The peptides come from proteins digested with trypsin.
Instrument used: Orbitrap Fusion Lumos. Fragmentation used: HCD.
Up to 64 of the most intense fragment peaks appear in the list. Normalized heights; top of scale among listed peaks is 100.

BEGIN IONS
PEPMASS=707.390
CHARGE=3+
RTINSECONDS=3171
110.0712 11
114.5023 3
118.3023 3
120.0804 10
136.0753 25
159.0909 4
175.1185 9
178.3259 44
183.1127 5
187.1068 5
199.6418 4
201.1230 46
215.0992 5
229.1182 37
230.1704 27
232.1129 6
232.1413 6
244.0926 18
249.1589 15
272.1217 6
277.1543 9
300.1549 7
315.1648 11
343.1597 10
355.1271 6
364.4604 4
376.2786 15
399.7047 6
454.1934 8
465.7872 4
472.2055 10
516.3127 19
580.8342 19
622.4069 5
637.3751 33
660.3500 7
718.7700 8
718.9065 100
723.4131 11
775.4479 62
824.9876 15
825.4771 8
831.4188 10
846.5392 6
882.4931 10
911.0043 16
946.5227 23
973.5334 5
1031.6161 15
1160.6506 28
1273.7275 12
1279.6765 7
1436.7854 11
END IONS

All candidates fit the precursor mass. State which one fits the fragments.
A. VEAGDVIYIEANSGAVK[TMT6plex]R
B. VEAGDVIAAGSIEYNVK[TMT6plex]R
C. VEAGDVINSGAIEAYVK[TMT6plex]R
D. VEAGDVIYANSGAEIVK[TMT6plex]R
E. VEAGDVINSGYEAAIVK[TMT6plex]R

VEAGDVIYIEANSGAVK[TMT6plex]R, listed as A. Totals of matched b and y ions: 19 for A, 12 for B, 12 for C, 14 for D and 12 for E.

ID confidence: 0.99
Identified fragments: 175.1185 = y1; 846.5392 = y6; 1031.6161 = y8; 516.3127 = y8 2+; 1160.6506 = y9; 580.8342 = y9 2+; 1273.7275 = y10; 637.3751 = y10 2+; 1436.7854 = y11; 718.9065 = y11 2+; 775.4479 = y12 2+; 824.9876 = y13 2+; 882.4931 = y14 2+; 911.0043 = y15 2+; 946.5227 = y16 2+; 229.1182 = b2; 300.1549 = b3; 472.2055 = b5; 973.5334 = b17 2+; 454.1934 = b5-H2O; 201.1230 = a2; 244.0926 = int(AGD); 249.1589 = int(IY-CO); 272.1217 = int(GDV); 277.1543 = int(IY); 315.1648 = int(SGAV); 343.1597 = int(AGDV); 136.0753 = immonium Y; 230.1704 = whole tag